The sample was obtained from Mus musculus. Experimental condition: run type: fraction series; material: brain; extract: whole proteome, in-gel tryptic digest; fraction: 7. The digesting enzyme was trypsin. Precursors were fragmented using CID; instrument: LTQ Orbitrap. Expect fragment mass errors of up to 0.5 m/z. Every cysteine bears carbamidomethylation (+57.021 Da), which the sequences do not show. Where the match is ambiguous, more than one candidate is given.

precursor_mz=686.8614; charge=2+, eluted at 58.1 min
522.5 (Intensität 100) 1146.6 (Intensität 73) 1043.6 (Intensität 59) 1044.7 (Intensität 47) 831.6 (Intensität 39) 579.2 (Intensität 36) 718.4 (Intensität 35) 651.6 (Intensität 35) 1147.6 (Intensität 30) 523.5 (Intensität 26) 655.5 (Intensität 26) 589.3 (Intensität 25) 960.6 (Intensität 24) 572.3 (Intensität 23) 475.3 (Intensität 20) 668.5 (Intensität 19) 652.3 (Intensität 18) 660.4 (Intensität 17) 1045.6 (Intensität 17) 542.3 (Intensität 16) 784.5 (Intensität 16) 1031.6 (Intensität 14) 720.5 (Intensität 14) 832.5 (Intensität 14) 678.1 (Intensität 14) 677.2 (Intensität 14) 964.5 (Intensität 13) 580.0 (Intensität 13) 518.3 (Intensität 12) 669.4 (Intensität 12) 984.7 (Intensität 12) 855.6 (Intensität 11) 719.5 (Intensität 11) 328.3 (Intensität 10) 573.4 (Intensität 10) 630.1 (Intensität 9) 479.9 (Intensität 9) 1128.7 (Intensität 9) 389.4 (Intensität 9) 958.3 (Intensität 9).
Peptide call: ILDAELEAELEK - 0.99
Mods: none; Calculated monoisotopic mass: 1371.7133 Da; Matched intensity: 45%; Cleavages seen: 8 of 11; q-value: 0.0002; Observed mass: 1371.708 Da; Residues whose order the peaks leave open: L10-K12
Fragment assignments:
* 389.4 = y3
* 518.3 = y4
* 589.3 = y5
* 718.4 = y6
* 831.6 = y7
* 960.6 = y8
* 1031.6 = y9
* 1146.6 = y10
* 542.3 = b5
* 655.5 = b6
* 784.5 = b7
* 855.6 = b8
* 984.7 = b9
* 572.3 = y5-NH3
* 678.1 = precursor-H2O++
* 573.4 = y5-NH3 M+1
* 719.5 = y6 M+1
* 832.5 = y7 M+1
* 1147.6 = y10 M+1